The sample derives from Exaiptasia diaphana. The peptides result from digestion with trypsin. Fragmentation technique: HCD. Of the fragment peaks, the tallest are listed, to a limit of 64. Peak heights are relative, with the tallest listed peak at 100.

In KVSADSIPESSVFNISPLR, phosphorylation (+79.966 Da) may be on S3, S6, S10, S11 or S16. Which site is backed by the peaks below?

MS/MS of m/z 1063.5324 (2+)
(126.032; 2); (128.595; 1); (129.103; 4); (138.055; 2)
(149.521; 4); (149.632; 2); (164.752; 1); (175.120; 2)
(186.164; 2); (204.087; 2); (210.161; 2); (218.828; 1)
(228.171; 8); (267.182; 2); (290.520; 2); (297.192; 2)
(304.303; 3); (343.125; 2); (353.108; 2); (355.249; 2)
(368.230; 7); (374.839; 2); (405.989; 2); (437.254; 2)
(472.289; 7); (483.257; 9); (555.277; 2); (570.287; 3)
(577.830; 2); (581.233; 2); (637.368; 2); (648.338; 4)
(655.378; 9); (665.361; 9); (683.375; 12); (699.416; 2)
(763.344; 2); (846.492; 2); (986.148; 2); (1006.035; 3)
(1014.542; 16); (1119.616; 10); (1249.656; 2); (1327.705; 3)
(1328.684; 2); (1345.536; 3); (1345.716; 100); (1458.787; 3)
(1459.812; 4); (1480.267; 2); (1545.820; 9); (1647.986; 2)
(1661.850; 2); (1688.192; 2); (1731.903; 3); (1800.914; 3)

With the modification at S3, the peptide reads KVS(ph)ADSIPESSVFNISPLR. Fits S3, not S6: b5+ at 581.233, y14+ at 1545.820 and y16+ at 1731.903. The assignment to S3 agrees with y10+ at 1119.616, y12+ at 1345.716 and y14+ at 1545.820, while the assignment to S10 does not. ion(s): y10+ at 1119.616, y12+ at 1345.716 and y14+ at 1545.820 | fits: S3 | does not fit: S11.

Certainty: 99%
Marked peaks:
m/z 175.12: y1+
m/z 472.29: y4+
m/z 699.42: y6+
m/z 846.49: y7+
m/z 1119.62: y10+
m/z 1345.72: y12+
m/z 1458.79: y13+
m/z 1545.82: y14+
m/z 1731.90: y16+
m/z 228.17: b2+
m/z 581.23: b5+
m/z 1327.71: y12-H2O+
m/z 1328.68: y12-NH3+
m/z 1800.91: y17-H3PO4+
m/z 210.16: b2-H2O+
m/z 297.19: b3-H3PO4+
m/z 368.23: b4-H3PO4+
m/z 483.26: b5-H3PO4+
m/z 570.29: b6-H3PO4+
m/z 683.38: b7-H3PO4+
m/z 763.34: b7-H2O+
m/z 1014.54: precursor-H3PO4++